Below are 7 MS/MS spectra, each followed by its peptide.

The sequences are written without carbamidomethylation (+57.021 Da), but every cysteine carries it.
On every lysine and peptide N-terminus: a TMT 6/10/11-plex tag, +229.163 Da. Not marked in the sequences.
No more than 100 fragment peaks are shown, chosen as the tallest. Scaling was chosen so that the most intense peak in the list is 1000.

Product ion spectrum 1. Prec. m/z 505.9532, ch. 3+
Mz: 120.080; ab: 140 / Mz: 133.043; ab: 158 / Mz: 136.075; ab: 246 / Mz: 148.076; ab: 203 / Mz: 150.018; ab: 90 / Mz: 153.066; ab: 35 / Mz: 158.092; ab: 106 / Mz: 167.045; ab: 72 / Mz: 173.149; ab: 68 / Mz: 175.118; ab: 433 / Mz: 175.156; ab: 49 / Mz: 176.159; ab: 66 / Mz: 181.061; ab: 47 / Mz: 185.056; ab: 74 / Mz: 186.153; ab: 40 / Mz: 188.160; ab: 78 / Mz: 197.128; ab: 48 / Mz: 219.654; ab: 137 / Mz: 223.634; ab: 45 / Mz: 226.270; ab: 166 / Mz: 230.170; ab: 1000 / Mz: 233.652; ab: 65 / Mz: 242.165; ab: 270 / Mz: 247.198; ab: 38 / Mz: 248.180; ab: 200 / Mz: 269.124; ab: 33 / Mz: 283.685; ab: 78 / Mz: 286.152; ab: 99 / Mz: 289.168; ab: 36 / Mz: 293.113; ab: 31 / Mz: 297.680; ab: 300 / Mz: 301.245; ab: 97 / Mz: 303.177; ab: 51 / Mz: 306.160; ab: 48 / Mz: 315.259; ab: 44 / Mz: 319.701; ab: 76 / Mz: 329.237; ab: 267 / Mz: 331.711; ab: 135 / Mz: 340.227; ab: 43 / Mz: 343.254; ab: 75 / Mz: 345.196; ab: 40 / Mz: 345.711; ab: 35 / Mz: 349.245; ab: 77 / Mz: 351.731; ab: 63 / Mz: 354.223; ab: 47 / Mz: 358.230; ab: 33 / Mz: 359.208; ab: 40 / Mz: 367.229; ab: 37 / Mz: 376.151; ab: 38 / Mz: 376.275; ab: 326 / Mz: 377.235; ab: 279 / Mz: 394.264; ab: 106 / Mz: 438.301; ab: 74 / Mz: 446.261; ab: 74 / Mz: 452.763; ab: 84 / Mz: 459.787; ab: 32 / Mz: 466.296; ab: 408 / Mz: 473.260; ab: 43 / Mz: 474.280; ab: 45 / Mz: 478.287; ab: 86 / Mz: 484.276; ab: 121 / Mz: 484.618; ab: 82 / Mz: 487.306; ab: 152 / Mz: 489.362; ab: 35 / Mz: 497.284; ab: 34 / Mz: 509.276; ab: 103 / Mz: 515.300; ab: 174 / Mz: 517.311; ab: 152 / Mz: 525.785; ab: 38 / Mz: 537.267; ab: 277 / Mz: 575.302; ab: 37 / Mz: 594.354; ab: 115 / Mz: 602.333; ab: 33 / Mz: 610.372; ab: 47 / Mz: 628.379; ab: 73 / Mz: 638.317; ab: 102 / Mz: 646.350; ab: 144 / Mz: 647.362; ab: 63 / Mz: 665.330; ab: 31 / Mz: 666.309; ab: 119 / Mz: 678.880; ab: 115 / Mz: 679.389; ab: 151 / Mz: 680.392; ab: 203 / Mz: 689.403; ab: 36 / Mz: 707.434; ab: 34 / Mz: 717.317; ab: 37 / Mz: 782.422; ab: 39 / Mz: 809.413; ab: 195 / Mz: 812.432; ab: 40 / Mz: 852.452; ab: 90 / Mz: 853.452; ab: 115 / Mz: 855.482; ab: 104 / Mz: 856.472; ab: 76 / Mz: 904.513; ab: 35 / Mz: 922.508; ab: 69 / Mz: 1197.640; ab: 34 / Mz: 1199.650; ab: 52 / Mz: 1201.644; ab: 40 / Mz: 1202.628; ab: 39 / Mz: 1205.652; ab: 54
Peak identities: 175.118 (y_1); 303.177 (y_2); 517.311 (y_4); 646.350 (y_5); 809.413 (y_6); 525.785 (y_8²⁺); 329.237 (b_1); 466.296 (b_2); 233.652 (b_2²⁺); 594.354 (b_3); 297.680 (b_3²⁺); 707.434 (b_4); 354.223 (b_4²⁺); 158.092 (y_1-NH3); 286.152 (y_2-NH3); 289.168 (b_3-NH3²⁺); 345.711 (b_4-NH3²⁺); 301.245 (a_1); 438.301 (a_2); 136.075 (immonium Y); 230.170 (tag ion)
Top hit: VHQLYETIQR
Probability: 99%
Other possibilities: -
Calculated monoisotopic mass: 1514.8408 Da | Error: -2.0 ppm | Share of listed intensity explained: 37% | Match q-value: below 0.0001

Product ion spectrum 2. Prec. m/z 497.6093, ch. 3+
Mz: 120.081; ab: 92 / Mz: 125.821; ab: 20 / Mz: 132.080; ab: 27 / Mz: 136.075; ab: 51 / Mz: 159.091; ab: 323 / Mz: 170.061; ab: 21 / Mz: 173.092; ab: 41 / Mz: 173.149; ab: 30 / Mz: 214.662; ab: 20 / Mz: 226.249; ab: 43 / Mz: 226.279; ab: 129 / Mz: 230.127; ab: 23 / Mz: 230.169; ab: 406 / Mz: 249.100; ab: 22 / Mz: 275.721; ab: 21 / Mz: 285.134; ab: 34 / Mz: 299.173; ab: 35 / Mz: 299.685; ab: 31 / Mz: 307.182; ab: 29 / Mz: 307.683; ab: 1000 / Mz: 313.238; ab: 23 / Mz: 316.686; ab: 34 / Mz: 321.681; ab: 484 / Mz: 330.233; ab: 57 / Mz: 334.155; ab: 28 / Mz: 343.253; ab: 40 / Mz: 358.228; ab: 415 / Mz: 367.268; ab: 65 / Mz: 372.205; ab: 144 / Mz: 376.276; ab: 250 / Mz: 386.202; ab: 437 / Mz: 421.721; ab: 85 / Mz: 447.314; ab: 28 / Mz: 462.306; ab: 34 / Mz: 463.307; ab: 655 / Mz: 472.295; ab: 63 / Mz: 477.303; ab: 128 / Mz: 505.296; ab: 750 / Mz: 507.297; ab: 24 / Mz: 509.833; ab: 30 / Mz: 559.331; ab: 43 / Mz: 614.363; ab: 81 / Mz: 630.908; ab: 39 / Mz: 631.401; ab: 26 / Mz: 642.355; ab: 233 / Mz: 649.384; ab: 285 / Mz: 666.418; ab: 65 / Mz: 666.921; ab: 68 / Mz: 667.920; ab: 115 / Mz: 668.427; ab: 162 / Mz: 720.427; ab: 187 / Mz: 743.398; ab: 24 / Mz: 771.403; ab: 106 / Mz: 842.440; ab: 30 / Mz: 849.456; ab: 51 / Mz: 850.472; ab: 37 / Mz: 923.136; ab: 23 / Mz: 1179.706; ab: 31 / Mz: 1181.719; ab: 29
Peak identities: 376.276 (y_1); 463.307 (y_2); 649.384 (y_3); 720.427 (y_4); 358.228 (b_1); 505.296 (b_2); 642.355 (b_3); 321.681 (b_3²⁺); 771.403 (b_4); 386.202 (b_4²⁺); 842.440 (b_5); 421.721 (b_5²⁺); 316.686 (y_3-NH3²⁺); 330.233 (a_1); 477.303 (a_2); 614.363 (a_3); 743.398 (a_4); 285.134 (internal FH); 120.081 (immonium F); 159.091 (immonium W); 230.169 (tag ion)
Top hit: QFHEAWSK
Probability: 99%
Other possibilities: -
Calculated monoisotopic mass: 1489.8083 Da | Error: -1.5 ppm | Share of listed intensity explained: 65% | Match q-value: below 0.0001

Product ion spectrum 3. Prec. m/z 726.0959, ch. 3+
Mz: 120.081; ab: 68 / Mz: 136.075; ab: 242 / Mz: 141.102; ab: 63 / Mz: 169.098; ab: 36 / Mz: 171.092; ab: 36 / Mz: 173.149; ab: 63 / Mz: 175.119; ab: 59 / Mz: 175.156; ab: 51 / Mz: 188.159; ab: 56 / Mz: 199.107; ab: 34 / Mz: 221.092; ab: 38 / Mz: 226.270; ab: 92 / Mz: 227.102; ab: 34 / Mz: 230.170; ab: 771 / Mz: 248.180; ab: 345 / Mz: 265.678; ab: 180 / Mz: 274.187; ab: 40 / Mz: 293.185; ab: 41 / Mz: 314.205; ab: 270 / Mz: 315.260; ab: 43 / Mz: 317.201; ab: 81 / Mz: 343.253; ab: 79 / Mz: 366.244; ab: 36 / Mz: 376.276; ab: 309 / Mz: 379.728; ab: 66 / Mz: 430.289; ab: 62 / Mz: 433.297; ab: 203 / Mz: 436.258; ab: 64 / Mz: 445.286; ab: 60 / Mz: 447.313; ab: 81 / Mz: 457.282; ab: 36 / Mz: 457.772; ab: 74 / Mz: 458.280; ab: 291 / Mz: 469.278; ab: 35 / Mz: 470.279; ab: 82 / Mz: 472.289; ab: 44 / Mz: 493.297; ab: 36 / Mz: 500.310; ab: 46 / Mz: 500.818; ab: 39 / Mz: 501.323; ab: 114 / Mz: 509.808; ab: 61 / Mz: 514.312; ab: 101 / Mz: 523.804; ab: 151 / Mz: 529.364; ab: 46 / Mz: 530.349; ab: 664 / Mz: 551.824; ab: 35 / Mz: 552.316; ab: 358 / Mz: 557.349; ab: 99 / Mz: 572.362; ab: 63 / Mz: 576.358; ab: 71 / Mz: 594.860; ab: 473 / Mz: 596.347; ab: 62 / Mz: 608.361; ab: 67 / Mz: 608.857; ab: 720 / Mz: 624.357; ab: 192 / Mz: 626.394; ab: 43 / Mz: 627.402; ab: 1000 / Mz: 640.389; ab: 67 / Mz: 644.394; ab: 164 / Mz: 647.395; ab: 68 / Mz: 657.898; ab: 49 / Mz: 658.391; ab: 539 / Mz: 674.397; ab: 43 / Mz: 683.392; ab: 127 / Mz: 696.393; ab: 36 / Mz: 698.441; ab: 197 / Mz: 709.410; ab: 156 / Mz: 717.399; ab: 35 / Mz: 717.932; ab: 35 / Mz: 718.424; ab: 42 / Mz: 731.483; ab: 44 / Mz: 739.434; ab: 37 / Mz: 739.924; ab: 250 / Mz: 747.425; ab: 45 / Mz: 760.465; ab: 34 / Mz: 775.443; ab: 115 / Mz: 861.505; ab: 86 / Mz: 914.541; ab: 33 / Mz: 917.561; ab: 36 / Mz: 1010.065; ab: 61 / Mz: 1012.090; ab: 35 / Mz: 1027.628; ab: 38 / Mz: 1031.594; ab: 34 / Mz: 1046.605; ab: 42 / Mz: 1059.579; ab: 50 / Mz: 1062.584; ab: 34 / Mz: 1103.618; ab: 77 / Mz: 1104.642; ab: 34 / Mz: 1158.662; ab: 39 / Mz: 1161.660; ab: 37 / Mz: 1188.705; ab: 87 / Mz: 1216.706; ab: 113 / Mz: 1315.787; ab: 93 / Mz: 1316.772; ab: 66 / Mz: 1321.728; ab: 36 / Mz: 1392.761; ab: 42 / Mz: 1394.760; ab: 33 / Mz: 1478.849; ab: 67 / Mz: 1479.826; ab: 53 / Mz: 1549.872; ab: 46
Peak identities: 376.276 (y_1); 433.297 (y_2); 530.349 (y_3); 265.678 (y_3²⁺); 627.402 (y_4); 314.205 (y_4²⁺); 698.441 (y_5); 861.505 (y_6); 317.201 (b_1); 731.483 (b_3); 366.244 (b_3²⁺); 917.561 (b_4); 1046.605 (b_5); 523.804 (b_5²⁺); 1103.618 (b_6); 552.316 (b_6²⁺); 1216.706 (b_7); 608.857 (b_7²⁺); 1315.787 (b_8); 658.391 (b_8²⁺); 1478.849 (b_9); 739.924 (b_9²⁺); 1549.872 (b_10); 775.443 (b_10²⁺); 1188.705 (a_7); 141.102 (internal AP-CO); 169.098 (internal AP); 136.075 (immonium Y); 230.170 (tag ion)
Top hit: SGKWEGLVYAPPGK
Probability: 99%
Other possibilities: -
Calculated monoisotopic mass: 2175.2661 Da | Error: -0.1 ppm | Share of listed intensity explained: 57% | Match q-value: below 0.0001

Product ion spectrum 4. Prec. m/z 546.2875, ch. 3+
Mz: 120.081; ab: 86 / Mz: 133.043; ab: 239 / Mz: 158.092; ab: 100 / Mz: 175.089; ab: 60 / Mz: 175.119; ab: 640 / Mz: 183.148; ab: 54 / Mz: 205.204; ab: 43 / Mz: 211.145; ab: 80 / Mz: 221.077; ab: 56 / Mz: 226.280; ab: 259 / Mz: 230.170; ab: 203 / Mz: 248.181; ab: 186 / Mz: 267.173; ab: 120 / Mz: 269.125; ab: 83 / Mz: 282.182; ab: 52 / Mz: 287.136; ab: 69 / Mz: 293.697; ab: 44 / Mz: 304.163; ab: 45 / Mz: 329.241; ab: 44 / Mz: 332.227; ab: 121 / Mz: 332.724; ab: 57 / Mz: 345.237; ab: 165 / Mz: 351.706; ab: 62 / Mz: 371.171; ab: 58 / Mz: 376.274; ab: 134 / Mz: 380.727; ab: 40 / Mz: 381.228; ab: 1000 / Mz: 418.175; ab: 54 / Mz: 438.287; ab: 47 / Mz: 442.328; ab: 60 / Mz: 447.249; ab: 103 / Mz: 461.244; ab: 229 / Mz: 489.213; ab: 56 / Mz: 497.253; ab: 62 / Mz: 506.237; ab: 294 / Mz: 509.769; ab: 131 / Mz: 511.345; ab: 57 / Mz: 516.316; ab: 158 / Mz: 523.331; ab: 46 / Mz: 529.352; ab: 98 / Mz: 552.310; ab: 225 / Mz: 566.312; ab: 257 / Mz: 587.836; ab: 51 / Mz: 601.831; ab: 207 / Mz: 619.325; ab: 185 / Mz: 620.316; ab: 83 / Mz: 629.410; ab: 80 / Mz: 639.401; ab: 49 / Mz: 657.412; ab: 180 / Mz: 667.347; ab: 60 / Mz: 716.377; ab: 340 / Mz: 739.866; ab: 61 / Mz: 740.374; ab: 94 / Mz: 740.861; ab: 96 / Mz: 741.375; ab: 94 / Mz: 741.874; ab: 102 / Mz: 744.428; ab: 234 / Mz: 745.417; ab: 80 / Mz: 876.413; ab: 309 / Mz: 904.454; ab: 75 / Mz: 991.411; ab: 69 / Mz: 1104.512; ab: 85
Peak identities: 175.119 (y_1); 304.163 (y_2); 506.237 (y_4); 619.325 (y_5); 716.377 (y_6); 876.413 (y_7); 1104.512 (y_9); 267.173 (b_2²⁺); 381.228 (b_4²⁺); 461.244 (b_5²⁺); 509.769 (b_6²⁺); 566.312 (b_7²⁺); 601.831 (b_8²⁺); 667.347 (b_9²⁺); 158.092 (y_1-NH3); 287.136 (y_2-NH3); 418.175 (y_3-NH3); 489.213 (y_4-NH3); 516.316 (b_2-NH3); 744.428 (b_4-NH3); 904.454 (b_5-NH3); 183.148 (internal PL-CO); 211.145 (internal PL); 282.182 (internal PLA); 120.081 (immonium F); 133.043 (immonium C(cam)); 230.170 (tag ion)
Top hit: FRLDCPLAMER
Probability: 99%
Other possibilities: -
Calculated monoisotopic mass: 1635.8428 Da | Error: -1.3 ppm | Share of listed intensity explained: 63% | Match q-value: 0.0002

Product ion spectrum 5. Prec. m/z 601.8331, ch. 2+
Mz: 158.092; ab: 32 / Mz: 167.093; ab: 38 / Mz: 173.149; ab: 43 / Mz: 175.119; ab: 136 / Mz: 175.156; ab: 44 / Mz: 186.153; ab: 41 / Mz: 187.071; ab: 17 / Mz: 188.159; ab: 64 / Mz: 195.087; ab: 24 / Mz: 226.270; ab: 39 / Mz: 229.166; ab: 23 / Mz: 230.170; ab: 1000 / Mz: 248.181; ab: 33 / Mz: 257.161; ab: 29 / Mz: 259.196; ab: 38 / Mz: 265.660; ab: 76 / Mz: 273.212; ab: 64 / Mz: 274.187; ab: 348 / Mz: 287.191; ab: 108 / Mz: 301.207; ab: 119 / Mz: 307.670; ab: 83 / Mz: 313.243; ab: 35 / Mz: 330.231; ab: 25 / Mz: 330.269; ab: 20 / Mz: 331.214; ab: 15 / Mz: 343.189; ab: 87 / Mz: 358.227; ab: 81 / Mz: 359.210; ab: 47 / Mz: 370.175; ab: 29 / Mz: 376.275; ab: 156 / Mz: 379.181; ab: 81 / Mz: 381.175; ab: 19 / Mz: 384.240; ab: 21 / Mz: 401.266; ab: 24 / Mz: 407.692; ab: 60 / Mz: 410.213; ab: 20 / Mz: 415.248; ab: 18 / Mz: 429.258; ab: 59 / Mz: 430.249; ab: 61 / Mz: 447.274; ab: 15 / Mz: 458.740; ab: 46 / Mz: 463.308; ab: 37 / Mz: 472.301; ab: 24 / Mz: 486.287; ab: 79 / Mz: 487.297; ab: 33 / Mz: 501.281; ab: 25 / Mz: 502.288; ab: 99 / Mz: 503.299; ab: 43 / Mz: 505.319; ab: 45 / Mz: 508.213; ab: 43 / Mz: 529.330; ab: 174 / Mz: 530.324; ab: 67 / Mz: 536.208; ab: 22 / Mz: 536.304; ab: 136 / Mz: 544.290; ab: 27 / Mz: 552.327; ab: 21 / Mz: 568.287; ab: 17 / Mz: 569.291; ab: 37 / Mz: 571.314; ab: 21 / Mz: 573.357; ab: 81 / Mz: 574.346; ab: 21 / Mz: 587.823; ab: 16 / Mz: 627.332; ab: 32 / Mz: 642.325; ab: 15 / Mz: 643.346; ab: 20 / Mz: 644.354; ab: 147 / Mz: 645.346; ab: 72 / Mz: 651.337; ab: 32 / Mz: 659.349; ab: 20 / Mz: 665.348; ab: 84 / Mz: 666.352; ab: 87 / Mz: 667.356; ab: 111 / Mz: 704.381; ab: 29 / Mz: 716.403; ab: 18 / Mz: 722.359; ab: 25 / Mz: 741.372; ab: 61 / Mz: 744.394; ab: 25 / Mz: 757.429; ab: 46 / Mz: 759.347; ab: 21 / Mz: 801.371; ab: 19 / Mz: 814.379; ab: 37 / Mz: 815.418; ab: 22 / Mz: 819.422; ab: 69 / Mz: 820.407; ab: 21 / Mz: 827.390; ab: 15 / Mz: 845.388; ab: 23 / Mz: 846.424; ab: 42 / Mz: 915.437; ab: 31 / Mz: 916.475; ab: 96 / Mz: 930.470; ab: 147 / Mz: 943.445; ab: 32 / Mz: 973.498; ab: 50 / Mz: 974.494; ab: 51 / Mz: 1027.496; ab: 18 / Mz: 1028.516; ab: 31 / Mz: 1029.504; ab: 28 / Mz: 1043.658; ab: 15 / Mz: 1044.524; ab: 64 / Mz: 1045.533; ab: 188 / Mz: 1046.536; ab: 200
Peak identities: 376.275 (y_1); 536.304 (y_2); 651.337 (y_3); 722.359 (y_4); 819.422 (y_5); 410.213 (y_5²⁺); 916.475 (y_6); 458.740 (y_6²⁺); 287.191 (b_1); 384.240 (b_2); 552.327 (b_4); 667.356 (b_5); 827.390 (b_6); 259.196 (a_1); 230.170 (tag ion)
Top hit: GPPADCK
Probability: 90%
Other possibilities: -
Calculated monoisotopic mass: 1201.6531 Da | Error: -1.2 ppm | Share of listed intensity explained: 29% | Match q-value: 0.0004

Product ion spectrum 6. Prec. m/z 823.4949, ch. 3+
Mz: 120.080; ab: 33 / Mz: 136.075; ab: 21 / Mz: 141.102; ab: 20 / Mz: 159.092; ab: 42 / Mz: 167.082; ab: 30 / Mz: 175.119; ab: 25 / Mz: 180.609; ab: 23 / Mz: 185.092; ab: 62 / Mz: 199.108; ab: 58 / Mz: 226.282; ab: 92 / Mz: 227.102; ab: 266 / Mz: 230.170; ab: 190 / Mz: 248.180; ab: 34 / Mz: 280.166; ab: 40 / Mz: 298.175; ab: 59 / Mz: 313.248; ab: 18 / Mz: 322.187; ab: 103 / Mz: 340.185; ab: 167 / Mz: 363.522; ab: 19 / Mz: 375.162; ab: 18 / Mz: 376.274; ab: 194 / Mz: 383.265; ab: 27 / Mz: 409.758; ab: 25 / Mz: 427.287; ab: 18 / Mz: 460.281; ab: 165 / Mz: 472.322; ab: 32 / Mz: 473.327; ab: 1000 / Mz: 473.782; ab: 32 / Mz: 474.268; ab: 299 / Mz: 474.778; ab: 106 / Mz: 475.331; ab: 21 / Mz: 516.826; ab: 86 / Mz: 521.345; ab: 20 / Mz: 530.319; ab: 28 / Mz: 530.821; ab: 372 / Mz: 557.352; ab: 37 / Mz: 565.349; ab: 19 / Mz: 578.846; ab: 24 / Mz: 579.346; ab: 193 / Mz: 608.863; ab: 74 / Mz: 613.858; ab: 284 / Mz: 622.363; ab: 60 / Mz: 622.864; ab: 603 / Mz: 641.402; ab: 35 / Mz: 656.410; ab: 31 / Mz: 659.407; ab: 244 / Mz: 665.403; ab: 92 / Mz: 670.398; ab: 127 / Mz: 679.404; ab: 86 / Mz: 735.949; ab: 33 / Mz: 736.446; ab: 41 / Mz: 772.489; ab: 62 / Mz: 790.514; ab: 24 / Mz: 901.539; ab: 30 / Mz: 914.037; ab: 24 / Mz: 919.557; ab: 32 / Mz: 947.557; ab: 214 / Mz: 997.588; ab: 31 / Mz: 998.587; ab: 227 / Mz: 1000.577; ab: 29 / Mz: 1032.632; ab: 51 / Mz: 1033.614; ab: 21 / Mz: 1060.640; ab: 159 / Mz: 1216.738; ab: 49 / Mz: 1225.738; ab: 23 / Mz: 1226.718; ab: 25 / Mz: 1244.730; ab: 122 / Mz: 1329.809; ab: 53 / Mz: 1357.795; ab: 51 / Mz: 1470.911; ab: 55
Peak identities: 376.274 (y_1); 473.327 (y_2); 659.407 (y_3); 772.489 (y_4); 901.539 (y_5); 998.587 (y_6); 409.758 (b_4²⁺); 947.557 (b_5); 1060.640 (b_6); 530.821 (b_6²⁺); 579.346 (b_7²⁺); 1244.730 (b_8); 622.864 (b_8²⁺); 1357.795 (b_9); 679.404 (b_9²⁺); 1470.911 (b_10); 735.949 (b_10²⁺); 1226.718 (b_8-H2O); 613.858 (b_8-H2O²⁺); 670.398 (b_9-H2O²⁺); 919.557 (a_5); 1329.809 (a_9); 167.082 (internal PS-H2O); 185.092 (internal PS); 199.108 (internal PE-CO); 227.102 (internal PE); 280.166 (internal LPS-H2O); 298.175 (internal LPS); 340.185 (internal ELP); 159.092 (immonium W); 230.170 (tag ion); 736.446 (b_10²⁺ 13C)
Top hit: KSGSELPSILPEIWPK
Probability: 99%
Other possibilities: -
Calculated monoisotopic mass: 2467.4659 Da | Error: -1.2 ppm | Share of listed intensity explained: 73% | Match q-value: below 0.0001

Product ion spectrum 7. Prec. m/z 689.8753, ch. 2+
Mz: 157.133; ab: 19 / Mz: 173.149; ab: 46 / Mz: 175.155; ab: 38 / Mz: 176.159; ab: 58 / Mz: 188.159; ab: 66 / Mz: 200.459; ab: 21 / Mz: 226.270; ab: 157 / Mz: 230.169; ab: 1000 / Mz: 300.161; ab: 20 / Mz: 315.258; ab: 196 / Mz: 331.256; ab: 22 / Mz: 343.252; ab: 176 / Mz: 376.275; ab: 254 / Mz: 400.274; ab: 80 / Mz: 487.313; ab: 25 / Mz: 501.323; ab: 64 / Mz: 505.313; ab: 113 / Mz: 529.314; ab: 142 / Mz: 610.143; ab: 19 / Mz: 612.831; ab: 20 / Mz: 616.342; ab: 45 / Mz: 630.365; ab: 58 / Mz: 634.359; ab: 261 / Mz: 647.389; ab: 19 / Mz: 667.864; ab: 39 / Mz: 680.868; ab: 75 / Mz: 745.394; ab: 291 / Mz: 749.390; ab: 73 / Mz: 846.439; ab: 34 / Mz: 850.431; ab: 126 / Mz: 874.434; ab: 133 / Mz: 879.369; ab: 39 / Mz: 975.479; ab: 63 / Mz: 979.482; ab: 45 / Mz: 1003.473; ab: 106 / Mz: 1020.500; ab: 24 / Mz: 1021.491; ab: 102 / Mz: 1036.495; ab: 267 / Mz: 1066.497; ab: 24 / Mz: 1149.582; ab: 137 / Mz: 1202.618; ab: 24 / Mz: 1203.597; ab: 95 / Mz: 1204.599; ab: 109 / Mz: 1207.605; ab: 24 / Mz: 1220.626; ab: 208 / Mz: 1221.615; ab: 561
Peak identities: 376.275 (y_1); 505.313 (y_2); 634.359 (y_3); 749.390 (y_4); 850.431 (y_5); 979.482 (y_6); 1036.495 (y_7); 343.252 (b_1); 400.274 (b_2); 529.314 (b_3); 630.365 (b_4); 745.394 (b_5); 874.434 (b_6); 1003.473 (b_7); 487.313 (y_2-H2O); 616.342 (y_3-H2O); 315.258 (a_1); 501.323 (a_3); 846.439 (a_6); 975.479 (a_7); 680.868 (prec-H2O²⁺); 230.169 (tag ion)
Top hit: LGETDEEK
Probability: 99%
Other possibilities: -
Calculated monoisotopic mass: 1377.7393 Da | Error: -2.4 ppm | Share of listed intensity explained: 66% | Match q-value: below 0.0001

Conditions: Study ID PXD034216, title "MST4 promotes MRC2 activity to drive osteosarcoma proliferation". Species: Homo sapiens. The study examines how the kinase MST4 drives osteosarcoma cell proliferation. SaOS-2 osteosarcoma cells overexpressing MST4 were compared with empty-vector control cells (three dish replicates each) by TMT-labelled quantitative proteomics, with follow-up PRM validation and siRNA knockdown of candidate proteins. Experimental condition: strain: SaOS-2; material: osteosarcoma cells; tmt mix: MST4 overexpression and empty vector control, three replicates each. The sample was digested using trypsin. Fragmentation by HCD; spectra measured on Orbitrap Fusion.